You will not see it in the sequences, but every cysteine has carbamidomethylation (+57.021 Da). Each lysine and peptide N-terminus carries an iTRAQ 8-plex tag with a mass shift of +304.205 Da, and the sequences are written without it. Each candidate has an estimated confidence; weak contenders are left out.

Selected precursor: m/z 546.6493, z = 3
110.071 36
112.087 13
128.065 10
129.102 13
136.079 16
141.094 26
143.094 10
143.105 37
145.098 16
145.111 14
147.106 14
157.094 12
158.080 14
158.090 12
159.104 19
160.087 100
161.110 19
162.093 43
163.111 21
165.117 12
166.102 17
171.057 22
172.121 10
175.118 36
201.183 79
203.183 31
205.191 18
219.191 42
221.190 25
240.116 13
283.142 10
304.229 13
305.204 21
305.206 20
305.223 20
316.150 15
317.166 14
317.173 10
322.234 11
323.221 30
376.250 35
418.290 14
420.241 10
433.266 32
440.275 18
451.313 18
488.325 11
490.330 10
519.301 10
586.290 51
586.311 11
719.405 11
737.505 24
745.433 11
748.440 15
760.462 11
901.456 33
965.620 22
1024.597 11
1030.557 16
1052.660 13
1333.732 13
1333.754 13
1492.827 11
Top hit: KSLDFYTR (80%)
Measured neutral mass: 1636.926 Da
Fragment ions:
- y(1), 175.118
- y(4), 586.290
- y(7), 901.456
- b(1), 737.505
- b(4), 1052.660
- y(1)-NH3, 158.090
- imm R-NH3, 112.087

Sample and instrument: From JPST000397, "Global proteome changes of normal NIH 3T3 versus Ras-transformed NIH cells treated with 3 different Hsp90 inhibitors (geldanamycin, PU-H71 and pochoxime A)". The sample was sourced from Mus musculus. Sample details: material: cultured fibroblast cells; time: 24 h treatment; medium: DMEM with 10% fetal bovine serum; mixed in run: normal NIH-3T3 and Ras-transformed NIH-3T3 cells treated with vehicle (DMSO), geldanamycin, PU-H71 or pochoxime A. The sample was digested using trypsin. Note that the instrument was TripleTOF 5600.